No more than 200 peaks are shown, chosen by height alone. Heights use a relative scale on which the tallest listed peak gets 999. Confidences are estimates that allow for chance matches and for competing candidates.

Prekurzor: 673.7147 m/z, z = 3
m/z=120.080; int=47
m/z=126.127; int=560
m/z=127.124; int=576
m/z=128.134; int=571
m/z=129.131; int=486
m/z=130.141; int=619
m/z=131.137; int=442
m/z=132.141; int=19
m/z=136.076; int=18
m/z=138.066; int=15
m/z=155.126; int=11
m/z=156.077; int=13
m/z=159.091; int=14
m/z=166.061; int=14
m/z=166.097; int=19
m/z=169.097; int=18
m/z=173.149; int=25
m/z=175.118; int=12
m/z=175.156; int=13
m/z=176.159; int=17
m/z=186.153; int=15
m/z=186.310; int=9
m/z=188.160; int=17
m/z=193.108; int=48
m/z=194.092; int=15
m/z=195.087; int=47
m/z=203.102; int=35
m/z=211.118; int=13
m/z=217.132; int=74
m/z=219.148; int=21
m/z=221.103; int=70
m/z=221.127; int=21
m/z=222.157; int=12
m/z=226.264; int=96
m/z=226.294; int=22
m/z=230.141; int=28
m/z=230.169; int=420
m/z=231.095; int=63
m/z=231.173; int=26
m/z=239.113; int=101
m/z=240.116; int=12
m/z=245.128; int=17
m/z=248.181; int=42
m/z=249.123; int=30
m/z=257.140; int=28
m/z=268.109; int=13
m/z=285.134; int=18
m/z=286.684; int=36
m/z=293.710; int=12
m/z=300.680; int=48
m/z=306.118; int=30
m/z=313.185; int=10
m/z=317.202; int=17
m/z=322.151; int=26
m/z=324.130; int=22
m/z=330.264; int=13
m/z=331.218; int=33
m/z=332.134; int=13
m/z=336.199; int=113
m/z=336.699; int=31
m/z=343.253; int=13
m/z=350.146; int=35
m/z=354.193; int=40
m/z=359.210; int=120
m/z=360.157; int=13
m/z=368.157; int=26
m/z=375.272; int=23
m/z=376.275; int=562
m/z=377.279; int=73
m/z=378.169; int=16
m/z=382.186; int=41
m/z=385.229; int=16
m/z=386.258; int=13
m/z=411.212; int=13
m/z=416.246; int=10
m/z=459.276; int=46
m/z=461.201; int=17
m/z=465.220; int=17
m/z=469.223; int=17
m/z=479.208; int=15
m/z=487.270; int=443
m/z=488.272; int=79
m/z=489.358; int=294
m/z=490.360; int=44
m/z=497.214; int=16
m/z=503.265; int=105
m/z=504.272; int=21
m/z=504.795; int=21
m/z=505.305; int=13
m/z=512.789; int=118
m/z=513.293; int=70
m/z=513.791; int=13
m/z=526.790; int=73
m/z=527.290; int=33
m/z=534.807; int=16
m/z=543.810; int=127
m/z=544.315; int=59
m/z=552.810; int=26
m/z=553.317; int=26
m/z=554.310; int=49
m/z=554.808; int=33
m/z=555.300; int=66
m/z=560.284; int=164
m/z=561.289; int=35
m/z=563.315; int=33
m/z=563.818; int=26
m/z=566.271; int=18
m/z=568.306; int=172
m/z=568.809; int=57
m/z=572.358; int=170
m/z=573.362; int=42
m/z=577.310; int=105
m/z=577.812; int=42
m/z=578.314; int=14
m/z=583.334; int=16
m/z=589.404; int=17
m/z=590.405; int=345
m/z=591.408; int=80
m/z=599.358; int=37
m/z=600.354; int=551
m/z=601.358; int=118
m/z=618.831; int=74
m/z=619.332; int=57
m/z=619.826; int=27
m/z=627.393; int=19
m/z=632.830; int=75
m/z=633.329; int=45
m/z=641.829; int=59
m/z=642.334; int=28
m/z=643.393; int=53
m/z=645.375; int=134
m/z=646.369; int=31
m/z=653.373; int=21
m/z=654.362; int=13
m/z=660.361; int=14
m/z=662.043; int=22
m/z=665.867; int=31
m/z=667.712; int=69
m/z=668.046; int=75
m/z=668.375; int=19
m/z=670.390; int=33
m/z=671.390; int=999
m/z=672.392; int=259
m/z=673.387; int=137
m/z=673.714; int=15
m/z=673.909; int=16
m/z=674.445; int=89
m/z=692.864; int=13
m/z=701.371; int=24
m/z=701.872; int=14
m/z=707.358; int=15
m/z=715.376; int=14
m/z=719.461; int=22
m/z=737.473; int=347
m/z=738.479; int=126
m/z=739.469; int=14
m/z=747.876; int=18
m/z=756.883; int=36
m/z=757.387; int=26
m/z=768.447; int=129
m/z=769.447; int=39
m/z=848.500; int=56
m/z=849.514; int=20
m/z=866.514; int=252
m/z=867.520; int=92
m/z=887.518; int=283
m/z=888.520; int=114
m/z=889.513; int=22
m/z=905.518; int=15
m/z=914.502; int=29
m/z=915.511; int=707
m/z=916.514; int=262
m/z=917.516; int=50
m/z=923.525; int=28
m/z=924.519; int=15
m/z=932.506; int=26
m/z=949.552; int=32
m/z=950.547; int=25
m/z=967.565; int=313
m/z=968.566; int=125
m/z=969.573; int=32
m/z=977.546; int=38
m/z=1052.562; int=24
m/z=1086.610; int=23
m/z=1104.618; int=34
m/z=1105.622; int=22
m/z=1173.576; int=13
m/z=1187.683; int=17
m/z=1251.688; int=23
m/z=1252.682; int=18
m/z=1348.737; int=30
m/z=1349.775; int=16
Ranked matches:
1. (+229.16)-EQIAPFHTEFTIK(+229.16) - 99%
Molecular formula: C89[13C]8H149N19[15N]2O25; Calculated mass: 2018.1243 Da; Bond coverage: 12 of 12; Protein match: Conserved oligomeric Golgi complex subunit 3 (COG3, Q96JB2); Location: 621-633; Taxon: Homo sapiens; Precursor neutral mass: 2018.122 Da; Order not fixed by the main ion series: none
Interpreted peaks: 376.275 [y1]; 489.358 [y2]; 590.405 [y3]; 737.473 [y4]; 866.514 [y5]; 967.565 [y6]; 1104.618 [y7]; 552.810 [y7(2+)]; 1251.688 [y8]; 1348.737 [y9]; 554.310 [y12(3+)]; 359.210 [b1]; 487.270 [b2]; 600.354 [b3]; 671.390 [b4]; 768.447 [b5]; 915.511 [b6]; 1052.562 [b7]; 526.790 [b7(2+)]; 577.310 [b8(2+)]; 641.829 [b9(2+)]; 715.376 [b10(2+)]; 719.461 [y4-H2O]; 848.500 [y5-H2O]; 949.552 [y6-H2O]; 1086.610 [y7-H2O]; 543.810 [y7-H2O(2+)]; 665.867 [y9-H2O(2+)]; 583.334 [b3-NH3]; 653.373 [b4-H2O]; 654.362 [b4-NH3]; 568.306 [b8-H2O(2+)]; 632.830 [b9-H2O(2+)]; 756.883 [b11-H2O(2+)]; 331.218 [a1]; 459.276 [a2]; 572.358 [a3]; 643.393 [a4]; 887.518 [a6]; 667.712 [parent-H2O(3+)]; 673.714 [parent(3+)]; 169.097 [AP internal]; 203.102 [TE-CO internal]; 211.118 [HT-CO internal]; 217.132 [PF-CO internal]; 221.103 [HT-H2O internal]; 221.127 [FT-CO internal]; 231.095 [TE internal]; 239.113 [HT internal]; 245.128 [PF internal]; 249.123 [FT internal]; 257.140 [FH-CO internal]; 285.134 [FH internal]; 313.185 [QIA internal]; 350.146 [HTE-H2O internal]; 368.157 [HTE internal]; 382.186 [PFH internal]; 120.080 [F immonium]; 230.169 [cleaved tag]; 126.127 [tag reporter]; 127.124 [tag reporter]; 128.134 [tag reporter]; 129.131 [tag reporter]; 130.141 [tag reporter]; 131.137 [tag reporter]; 132.141 [tag reporter iso1]; 231.173 [cleaved tag iso1]; 240.116 [HT internal iso1]; 377.279 [y1 iso1]; 488.272 [b2 iso1]; 490.360 [y2 iso1]; 527.290 [b7(2+) iso1]; 544.315 [y7-H2O(2+) iso1]; 553.317 [y7(2+) iso1]; 568.809 [b8-H2O(2+) iso1]; 573.362 [a3 iso1]; 577.812 [b8(2+) iso1]; 578.314 [b8(2+) iso2]; 591.408 [y3 iso1]; 601.358 [b3 iso1]; 633.329 [b9-H2O(2+) iso1]; 642.334 [b9(2+) iso1]; 668.046 [parent-H2O(3+) iso1]; 668.375 [parent-H2O(3+) iso2]; 672.392 [b4 iso1]; 738.479 [y4 iso1]; 757.387 [b11-H2O(2+) iso1]; 769.447 [b5 iso1]; 867.520 [y5 iso1]; 888.520 [a6 iso1]; 916.514 [b6 iso1]; 917.516 [b6 iso2]; 950.547 [y6-H2O iso1]; 968.566 [y6 iso1]; 969.573 [y6 iso2]; 1105.622 [y7 iso1]; 1252.682 [y8 iso1]

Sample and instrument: The specimen is from Homo sapiens. Conditions of this sample: strain: SaOS-2; material: osteosarcoma cells; tmt mix: MST4 overexpression and empty vector control, three replicates each. Enzymatic digestion was performed using trypsin. Fragmentation: HCD; instrument: Orbitrap Fusion.